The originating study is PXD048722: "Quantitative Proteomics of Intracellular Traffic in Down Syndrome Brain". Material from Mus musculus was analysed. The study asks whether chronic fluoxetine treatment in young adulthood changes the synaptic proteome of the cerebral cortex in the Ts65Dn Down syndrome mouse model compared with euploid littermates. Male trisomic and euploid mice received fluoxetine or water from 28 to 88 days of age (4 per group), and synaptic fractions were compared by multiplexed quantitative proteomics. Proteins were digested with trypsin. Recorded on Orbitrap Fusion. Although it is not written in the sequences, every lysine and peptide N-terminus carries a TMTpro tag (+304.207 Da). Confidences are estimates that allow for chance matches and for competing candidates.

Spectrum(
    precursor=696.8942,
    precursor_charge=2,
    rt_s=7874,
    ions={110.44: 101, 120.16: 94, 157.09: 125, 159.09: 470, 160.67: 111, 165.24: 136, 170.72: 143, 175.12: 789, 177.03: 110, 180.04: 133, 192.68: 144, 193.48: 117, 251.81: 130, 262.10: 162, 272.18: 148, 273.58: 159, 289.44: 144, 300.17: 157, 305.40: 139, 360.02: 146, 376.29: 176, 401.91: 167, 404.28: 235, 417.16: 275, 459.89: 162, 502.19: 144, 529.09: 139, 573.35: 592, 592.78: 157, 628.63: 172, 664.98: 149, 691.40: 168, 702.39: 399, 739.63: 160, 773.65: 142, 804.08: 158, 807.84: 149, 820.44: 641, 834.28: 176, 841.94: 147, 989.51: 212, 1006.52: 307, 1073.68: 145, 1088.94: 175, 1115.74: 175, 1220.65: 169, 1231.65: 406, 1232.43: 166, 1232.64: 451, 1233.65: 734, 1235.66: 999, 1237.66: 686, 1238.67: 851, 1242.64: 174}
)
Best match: VTGEEWLVR
P(correct): 0.99
Other contenders: none found
Modified residues: only the fixed ones; Formula: C57[13C]7H102N14[15N]2O18; Precursor mass error: +0.4 ppm; Intensity explained: 32%; Bonds covered: 5 of 8; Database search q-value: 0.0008; Neutral mass: 1391.774 Da; Stretches of unproven order: T2-E4, L7-V8
Fragment matches:
mz,ion
159.09,imm. W
175.12,y1
376.29,a1
404.28,b1
417.16,int TGEE
502.19,int GEEW
573.35,y4
691.40,b4
702.39,y5
820.44,b5
989.51,y8
1006.52,b6